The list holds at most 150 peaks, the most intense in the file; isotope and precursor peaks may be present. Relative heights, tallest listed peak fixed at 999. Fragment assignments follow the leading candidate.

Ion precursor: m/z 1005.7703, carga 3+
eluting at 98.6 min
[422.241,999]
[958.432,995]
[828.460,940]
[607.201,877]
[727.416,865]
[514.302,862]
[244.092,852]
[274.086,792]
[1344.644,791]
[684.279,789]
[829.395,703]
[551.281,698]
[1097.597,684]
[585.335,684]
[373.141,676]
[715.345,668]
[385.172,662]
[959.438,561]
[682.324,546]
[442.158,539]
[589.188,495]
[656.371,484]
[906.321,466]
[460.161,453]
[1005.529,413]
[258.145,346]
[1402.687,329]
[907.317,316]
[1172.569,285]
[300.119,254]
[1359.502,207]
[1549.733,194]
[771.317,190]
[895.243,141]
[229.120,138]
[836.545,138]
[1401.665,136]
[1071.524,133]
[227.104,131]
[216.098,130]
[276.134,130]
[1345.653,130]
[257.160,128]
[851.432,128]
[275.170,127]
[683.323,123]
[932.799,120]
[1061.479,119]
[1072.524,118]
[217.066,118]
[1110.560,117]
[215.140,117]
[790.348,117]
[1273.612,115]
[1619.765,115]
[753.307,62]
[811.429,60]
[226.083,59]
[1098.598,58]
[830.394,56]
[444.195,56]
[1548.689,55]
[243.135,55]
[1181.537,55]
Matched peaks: y_2+ +QK 275.170; y_3+ +F 422.241; y_4+ +E 551.281; y_5+ +M 682.324; y_6+ +F 829.395; y_7+ +E 958.432; y_8+ +L 1071.524; y_9+ +T 1172.569; y_10+ +T 1273.612; y_11+ +A 1344.644; b_2+ +NE 244.092; b_3+ +E 373.141; b_4+ +S 460.161; b_5+ +M(ox) 607.201; b_8+ +PSD 906.321; y_2-H2O+ 257.160; y_2-NH3+ 258.145; b_2-H2O+ 226.083; b_4-H2O+ 442.158; b_5-H2O+ 589.188; b_13-H2O+ 1359.502; a_2+ 216.098; int TL 215.140; int LE 243.135; int FQ 276.134; int PSD 300.119; int PSAE 385.172; y_5+ 13C 683.323; y_6+ 13C 830.394; b_8+ 13C 907.317; y_7+ 13C 959.438; y_8+ 13C 1072.524; y_11+ 13C 1345.653
Best match: NEESM(ox)PSDPSAESFFATTLEFMEFQK
Confidence in the match: confident, 99%
PTMs: oxidation on M5
Formula: C132H191N29O48S2
Theoretical neutral mass: 3014.2838 Da
Intensity explained: 57%
Neutral mass: 3014.289 Da
Residues the ladder does not order: N1-E2, P6-D8, P9-F15, Q25-K26

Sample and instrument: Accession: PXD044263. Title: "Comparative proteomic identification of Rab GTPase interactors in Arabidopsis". The sample comes from Arabidopsis thaliana. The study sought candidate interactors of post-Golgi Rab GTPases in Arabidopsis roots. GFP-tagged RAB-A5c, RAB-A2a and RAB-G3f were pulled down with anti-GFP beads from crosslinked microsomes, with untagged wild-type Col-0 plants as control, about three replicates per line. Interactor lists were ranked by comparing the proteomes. The sample: strain: Col-0; material: roots; treatment: naphthyl acetic acid; dose: 5 µM; time: 3 days after treatment (17 days growth); medium: 0.3x Murashige and Skoog, 1% sucrose, liquid; extract: anti-GFP co-immunoprecipitation of crosslinked microsomes. The enzyme used for digestion was trypsin. Acquisition was done on Q Exactive.